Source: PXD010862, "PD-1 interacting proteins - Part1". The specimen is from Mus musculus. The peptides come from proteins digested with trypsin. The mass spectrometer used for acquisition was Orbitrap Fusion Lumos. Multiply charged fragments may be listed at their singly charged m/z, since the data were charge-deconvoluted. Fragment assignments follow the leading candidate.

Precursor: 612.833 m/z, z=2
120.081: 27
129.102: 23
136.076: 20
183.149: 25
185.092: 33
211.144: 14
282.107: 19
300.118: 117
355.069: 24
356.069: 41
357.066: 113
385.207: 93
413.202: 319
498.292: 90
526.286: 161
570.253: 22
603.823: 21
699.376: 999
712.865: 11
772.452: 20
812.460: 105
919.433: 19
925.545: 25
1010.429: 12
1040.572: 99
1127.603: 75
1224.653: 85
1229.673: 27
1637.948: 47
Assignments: 699.376: y6, 812.460: y7 +L, 925.545: y8 +L, 1040.572: y9 +D, 1127.603: y10 +S, 185.092: b2 +PS, 300.118: b3 +D, 413.202: b4 +L, 526.286: b5 +L, 129.102: y1-H2O, 282.107: b3-H2O, 385.207: a4, 498.292: a5, 603.823: prec-H2O 2+, 1224.653: prec
Top candidate: PSDLLSLNTHK
Probability: 0.50
Alternatives: PDSLLSLNTHK - 0.25
The order of two neighbouring residues is in doubt.